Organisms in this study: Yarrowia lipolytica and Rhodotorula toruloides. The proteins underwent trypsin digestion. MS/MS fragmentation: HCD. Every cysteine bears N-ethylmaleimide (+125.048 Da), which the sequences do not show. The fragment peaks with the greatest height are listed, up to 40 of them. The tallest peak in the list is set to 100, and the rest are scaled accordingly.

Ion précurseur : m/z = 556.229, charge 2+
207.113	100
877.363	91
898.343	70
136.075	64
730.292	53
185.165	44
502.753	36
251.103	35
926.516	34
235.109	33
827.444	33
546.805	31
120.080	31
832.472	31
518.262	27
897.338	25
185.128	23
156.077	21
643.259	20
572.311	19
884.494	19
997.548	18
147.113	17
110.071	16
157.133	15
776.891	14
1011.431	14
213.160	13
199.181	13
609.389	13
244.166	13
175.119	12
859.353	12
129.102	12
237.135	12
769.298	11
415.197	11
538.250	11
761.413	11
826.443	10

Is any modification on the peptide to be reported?
No, none to report.

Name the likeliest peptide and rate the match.
AYFSCTSAH
Posterior probability: 99%
Other possibilities: n/a

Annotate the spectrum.
156.077 = y1, 415.197 = y4, 643.259 = y5, 730.292 = y6, 877.363 = y7, 235.109 = b2, 859.353 = y7-H2O, 207.113 = a2, 110.071 = imm H, 120.080 = imm F, 136.075 = imm Y

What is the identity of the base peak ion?
The annotation at m/z 207.113 is a2, which stands for the first 2 residues (AY), charge 1+, minus CO.